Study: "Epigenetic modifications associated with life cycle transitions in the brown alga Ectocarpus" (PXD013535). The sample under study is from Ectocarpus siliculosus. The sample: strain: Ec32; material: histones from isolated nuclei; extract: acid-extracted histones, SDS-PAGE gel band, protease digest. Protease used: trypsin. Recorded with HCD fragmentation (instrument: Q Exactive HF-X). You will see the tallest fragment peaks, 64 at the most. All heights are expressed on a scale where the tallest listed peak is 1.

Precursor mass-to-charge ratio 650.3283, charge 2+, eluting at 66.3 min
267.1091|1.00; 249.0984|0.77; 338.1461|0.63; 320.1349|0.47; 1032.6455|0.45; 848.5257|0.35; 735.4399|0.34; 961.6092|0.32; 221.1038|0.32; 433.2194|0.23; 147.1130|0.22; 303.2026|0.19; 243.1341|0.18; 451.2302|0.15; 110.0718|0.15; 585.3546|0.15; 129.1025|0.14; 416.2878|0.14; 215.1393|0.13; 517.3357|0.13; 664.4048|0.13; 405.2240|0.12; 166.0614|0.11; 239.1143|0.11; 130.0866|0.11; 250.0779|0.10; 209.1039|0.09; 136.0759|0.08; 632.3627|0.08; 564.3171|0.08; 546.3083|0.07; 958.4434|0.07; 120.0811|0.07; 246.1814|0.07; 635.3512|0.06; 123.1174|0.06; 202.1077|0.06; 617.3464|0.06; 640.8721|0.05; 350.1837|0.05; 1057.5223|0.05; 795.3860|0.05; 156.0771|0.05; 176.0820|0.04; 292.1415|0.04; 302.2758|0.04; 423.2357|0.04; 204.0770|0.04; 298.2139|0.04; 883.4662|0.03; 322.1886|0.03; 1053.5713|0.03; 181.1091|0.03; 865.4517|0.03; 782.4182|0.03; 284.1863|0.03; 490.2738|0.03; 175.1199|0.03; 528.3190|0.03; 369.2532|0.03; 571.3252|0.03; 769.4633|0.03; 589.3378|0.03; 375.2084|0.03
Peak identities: 147.1130 -> y1 | 795.3860 -> y7 | 958.4434 -> y8 | 1057.5223 -> y9 | 243.1341 -> b2 | 129.1025 -> y1-H2O | 130.0866 -> y1-NH3 | 215.1393 -> a2 | 120.0811 -> imm(F) | 136.0759 -> imm(Y)
Best hit: LEVYDVDTAFK - 90%
Modified residues: none | Molecular formula: C60H90N12O20 | Backbone bonds with an ion: 4 of 10 | Neutral mass: 1298.642 Da | Stretches of unproven order: L1-E2, D5-F10
Likely also present: EHALLAFTLGVK, 2+, precursor 649.88. Ions: 246.1814 -> y2 | 267.1091 -> b2 | 303.2026 -> y3 | 338.1461 -> b3 | 416.2878 -> y4 | 451.2302 -> b4 | 517.3357 -> y5 | 564.3171 -> b5 | 635.3512 -> b6 | 664.4048 -> y6 | 735.4399 -> y7 | 782.4182 -> b7 | 848.5257 -> y8 | 883.4662 -> b8 | 961.6092 -> y9 | 1032.6455 -> y10 | 1053.5713 -> b10